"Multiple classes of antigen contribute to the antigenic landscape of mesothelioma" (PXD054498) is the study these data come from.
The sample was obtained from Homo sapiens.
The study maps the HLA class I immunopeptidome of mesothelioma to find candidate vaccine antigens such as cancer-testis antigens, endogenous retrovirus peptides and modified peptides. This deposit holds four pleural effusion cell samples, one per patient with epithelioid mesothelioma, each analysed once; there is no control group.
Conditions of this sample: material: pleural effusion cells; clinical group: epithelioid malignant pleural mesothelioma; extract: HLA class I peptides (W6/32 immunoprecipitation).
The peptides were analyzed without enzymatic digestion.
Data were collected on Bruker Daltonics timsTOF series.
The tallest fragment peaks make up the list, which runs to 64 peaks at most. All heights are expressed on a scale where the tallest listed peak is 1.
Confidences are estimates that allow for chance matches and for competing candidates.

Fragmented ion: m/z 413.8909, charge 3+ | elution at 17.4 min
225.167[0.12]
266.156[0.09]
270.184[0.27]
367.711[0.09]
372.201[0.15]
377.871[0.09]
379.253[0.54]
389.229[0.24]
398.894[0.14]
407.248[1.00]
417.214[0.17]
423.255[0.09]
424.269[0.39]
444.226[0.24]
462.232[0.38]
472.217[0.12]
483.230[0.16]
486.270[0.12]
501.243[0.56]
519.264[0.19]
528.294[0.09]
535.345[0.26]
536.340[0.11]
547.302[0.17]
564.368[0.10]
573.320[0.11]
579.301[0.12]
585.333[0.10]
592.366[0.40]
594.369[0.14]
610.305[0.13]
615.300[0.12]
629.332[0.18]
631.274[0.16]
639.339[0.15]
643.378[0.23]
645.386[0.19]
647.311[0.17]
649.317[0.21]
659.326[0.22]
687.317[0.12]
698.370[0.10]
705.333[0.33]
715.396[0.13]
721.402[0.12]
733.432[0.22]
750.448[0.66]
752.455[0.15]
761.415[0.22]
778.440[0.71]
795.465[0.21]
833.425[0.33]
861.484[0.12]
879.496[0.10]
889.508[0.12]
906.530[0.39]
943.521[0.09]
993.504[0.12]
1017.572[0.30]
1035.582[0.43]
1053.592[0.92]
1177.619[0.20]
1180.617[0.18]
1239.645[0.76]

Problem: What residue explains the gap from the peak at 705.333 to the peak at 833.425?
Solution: The residue mass of lysine (K) is 128.095, which matches the gap of 128.092.

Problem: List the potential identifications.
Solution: RIHKGWKEW (confident, 99%)

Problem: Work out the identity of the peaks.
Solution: 407.248 = b_3, 778.440 = b_6, 750.448 = a_6, 501.243 = int(GWKE), 379.253 = a_3, 1035.582 = b_8, 592.366 = b_5, 906.530 = b_7, 462.232 = y_3, 705.333 = y_5, 833.425 = y_6, 1017.572 = b_8-H2O, 270.184 = b_2, 535.345 = b_4, 389.229 = b_3-H2O, 444.226 = y_3-H2O, 761.415 = b_6-NH3, 417.214 = y_6²⁺, 631.274 = y_4-NH3, 372.201 = int(KGW), 889.508 = b_7-NH3, 687.317 = y_5-H2O, 536.340 = b_4+i, 564.368 = a_5, 266.156 = int(HK)

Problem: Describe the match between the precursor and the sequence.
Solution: Calculated m/z: 413.8964; error: -13.2 ppm.